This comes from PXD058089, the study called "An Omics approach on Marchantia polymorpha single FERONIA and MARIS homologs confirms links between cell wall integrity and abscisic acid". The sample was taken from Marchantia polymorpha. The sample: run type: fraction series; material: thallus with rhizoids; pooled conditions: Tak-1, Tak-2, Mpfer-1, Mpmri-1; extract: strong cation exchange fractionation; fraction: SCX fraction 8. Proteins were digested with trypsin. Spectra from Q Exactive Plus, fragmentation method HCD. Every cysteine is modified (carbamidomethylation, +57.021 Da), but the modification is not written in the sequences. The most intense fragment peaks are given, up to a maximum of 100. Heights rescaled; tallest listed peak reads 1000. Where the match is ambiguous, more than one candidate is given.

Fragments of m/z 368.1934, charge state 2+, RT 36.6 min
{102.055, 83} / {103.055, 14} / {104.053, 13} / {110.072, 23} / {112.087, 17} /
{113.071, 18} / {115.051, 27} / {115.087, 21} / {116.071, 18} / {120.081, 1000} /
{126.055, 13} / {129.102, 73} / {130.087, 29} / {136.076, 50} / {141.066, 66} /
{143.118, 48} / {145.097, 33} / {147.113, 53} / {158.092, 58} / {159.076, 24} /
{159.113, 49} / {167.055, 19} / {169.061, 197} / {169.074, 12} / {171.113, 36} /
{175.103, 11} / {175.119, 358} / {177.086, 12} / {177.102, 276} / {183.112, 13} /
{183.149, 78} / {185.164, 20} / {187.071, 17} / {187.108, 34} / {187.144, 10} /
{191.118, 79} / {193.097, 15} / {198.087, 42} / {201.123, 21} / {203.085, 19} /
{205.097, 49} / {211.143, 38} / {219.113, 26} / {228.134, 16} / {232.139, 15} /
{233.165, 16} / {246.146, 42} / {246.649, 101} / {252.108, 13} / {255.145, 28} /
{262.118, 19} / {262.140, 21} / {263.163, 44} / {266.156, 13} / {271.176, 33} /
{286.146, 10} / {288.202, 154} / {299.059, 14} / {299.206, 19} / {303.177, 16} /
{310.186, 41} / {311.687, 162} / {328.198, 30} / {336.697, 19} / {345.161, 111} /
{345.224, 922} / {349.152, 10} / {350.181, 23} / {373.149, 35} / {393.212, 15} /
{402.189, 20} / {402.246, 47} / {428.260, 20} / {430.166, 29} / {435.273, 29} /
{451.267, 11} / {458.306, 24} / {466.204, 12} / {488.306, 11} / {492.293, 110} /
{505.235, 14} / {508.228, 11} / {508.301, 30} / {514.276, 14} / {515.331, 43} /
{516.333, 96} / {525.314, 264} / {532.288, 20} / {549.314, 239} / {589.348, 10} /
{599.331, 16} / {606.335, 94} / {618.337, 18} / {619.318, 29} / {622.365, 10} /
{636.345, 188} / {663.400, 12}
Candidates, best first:
#1 EGGFGLR (secure)
Calculated mass: 734.3711 Da
Share of listed intensity explained: 61%
Precursor neutral mass: 734.372 Da
Explained peaks: 175.12 -> y1, 288.20 -> y2, 345.22 -> y3, 492.29 -> y4, 246.65 -> y4^2, 549.31 -> y5, 606.34 -> y6, 187.07 -> b2, 158.09 -> y1-NH3, 271.18 -> y2-NH3, 328.20 -> y3-NH3, 532.29 -> y5-NH3, 169.06 -> b2-H2O, 373.15 -> b4-H2O, 102.06 -> a1, 159.08 -> a2, 115.05 -> int GG, 143.12 -> int GL-CO, 171.11 -> int GL, 177.10 -> int GF-CO, 205.10 -> int GF, 262.12 -> int GGF, 112.09 -> R-NH3 immonium, 120.08 -> F immonium